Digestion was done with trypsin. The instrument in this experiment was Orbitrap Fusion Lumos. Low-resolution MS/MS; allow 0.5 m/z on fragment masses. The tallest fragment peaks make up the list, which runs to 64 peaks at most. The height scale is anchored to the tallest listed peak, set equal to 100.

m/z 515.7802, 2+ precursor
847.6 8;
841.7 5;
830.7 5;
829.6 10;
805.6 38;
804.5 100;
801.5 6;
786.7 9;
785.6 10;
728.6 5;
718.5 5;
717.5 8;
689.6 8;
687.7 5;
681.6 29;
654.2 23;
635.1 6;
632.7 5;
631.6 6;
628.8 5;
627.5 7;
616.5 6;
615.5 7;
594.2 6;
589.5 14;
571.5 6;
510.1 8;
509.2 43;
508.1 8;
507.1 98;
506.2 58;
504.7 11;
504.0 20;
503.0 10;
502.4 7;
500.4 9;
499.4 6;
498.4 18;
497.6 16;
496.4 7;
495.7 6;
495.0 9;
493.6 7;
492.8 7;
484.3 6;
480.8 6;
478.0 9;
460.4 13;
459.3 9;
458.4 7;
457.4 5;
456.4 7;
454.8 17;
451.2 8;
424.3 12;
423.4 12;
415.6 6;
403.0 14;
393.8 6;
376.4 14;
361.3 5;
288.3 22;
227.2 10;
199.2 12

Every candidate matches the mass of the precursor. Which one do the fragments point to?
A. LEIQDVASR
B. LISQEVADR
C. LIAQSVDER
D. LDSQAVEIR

It's B: LISQEVADR. Series b and y, matched ions: 2 for A, 9 for B, 4 for C and 2 for D.

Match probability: 99%
Peak labels: a2 = 199.2, b2 = 227.2, y3 = 361.3, y7^2+ = 403.0, y8^2+ = 459.3, y4 = 460.4, parent-18^2+ = 507.1, y5 = 589.5, y6 = 717.5, y6 isotope = 718.5, y7 = 804.5, y7 isotope = 805.6